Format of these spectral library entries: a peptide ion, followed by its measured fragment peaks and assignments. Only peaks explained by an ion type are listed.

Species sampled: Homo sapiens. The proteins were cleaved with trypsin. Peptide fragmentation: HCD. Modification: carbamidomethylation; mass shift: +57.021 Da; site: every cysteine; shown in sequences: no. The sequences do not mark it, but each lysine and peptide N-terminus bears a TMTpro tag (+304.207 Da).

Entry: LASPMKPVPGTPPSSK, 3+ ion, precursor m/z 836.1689
305.21(21%) intact tag
361.72(6%) y4++
390.31(8%) a1+
410.25(22%) y5++
418.30(25%) b1+
451.32(14%) y1+
489.34(20%) b2+
538.35(9%) y2+
576.37(30%) b3+
618.89(41%) b6++
625.38(11%) y3+
667.41(5%) b7++
667.91(7%) b7++ isotope
716.95(29%) b8++
717.45(33%) b8++ isotope
722.44(29%) y4+
748.44(6%) internal SPMK
804.46(9%) b5+
819.49(100%) y5+
857.52(8%) internal PMKPV
920.54(5%) y6+
1074.61(45%) y8+
1173.69(9%) y9+
1236.76(8%) b6+
1270.73(8%) y10+
1271.74(11%) y10+ isotope
Est. probability: 99%

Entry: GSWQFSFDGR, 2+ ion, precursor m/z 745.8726
112.09(5%) imm R-NH3
120.08(21%) imm F
158.09(10%) y1-NH3+
159.09(6%) imm W
175.12(21%) y1+
215.11(7%) y2-NH3+
232.14(100%) y2+
305.22(12%) intact tag
330.14(4%) y3-NH3+
362.24(4%) b1+
449.27(8%) b2+
581.27(5%) y5+
607.35(5%) a3+
635.35(9%) b3+
728.34(6%) y6+
763.41(16%) b4+
910.48(5%) b5+
997.51(5%) b6+
1259.59(6%) b8+
Est. probability: 99%

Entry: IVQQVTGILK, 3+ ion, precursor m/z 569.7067
228.13(13%) internal VQ
305.22(14%) intact tag
390.30(18%) a1+
418.30(89%) b1+
451.32(100%) y1+
517.37(100%) b2+
564.40(93%) y2+
645.43(86%) b3+
734.51(34%) y4+
745.49(10%) a4+
773.49(69%) b4+
835.56(30%) y5+
872.55(13%) b5+
1030.62(14%) b7+
Est. probability: 99%

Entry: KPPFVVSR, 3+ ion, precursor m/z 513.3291
175.12(34%) y1+
245.13(8%) y2-NH3+
305.21(13%) intact tag
344.20(8%) y3-NH3+
369.26(33%) b1++
441.25(16%) internal PPFV
539.85(21%) b4++
589.38(15%) b5++
704.41(17%) y6+
737.52(7%) b1+
784.43(30%) y7-NH3+
801.46(100%) y7+
Est. probability: 99%

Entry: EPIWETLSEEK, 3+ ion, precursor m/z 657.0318
159.09(52%) imm W
305.22(5%) intact tag
316.13(8%) internal WE
434.26(34%) b1+
451.32(26%) y1+
531.31(12%) b2+
580.36(27%) y2+
616.40(17%) a3+
644.39(100%) b3+
709.41(14%) y3+
796.44(33%) y4+
802.48(6%) a4+
830.47(24%) b4+
959.52(13%) b5+
1042.55(11%) b6-H2O+
1060.56(5%) b6+
Est. probability: 99%

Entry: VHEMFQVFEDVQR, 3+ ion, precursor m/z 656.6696
110.07(46%) imm H
120.08(31%) imm F
175.12(17%) y1+
271.17(56%) b2++
276.13(7%) internal FQ
286.15(8%) y2-NH3+
303.18(4%) y2+
305.22(4%) intact tag
335.70(100%) b3++
376.29(8%) a1+
392.14(8%) internal FED
401.22(33%) b4++
402.25(26%) y3+
404.28(44%) b1+
474.75(11%) b5++
513.35(5%) a2+
517.27(14%) y4+
538.78(9%) b6++
541.34(28%) b2+
642.39(4%) a3+
646.31(15%) y5+
670.38(22%) b3+
793.38(46%) y6+
801.42(10%) b4+
892.45(33%) y7+
948.49(6%) b5+
1002.50(4%) y8-H2O+
1003.48(14%) y8-NH3+
1020.51(15%) y8+
1167.58(15%) y9+
1298.62(6%) y10+
Est. probability: 99%